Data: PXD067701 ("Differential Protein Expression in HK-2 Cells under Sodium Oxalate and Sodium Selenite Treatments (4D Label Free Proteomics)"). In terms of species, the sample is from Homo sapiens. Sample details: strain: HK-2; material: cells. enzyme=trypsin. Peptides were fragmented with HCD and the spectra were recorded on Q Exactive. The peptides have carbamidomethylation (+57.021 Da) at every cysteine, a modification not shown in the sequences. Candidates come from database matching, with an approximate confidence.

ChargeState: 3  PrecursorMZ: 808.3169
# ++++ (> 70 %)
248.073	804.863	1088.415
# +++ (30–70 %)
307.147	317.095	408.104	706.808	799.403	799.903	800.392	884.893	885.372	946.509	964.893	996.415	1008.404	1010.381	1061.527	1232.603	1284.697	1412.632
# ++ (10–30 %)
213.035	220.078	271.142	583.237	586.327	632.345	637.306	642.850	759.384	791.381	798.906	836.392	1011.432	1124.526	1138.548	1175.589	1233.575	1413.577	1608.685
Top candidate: SCCSCCPVGCAKCAQGCICK (high, 90%)
PTMs: only the fixed ones
Formula: C89H151N31O32S8
Mass error: +15.7 ppm
Explained intensity: 45%
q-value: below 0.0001
Neutral mass: 2421.929 Da
Residues whose order the peaks leave open: S1-C2, P7-V8, G9-A11, A14-I18, C19-K20
Peak labels: 804.863 y14^2+, 248.073 b2, 1088.415 y18^2+, 1008.404 y17^2+, 884.893 y15^2+, 307.147 y2, 706.808 y12^2+, 996.415 y8, 408.104 b3, 964.893 y16^2+, 220.078 a2, 1608.685 y14, 836.392 y7, 1124.526 y9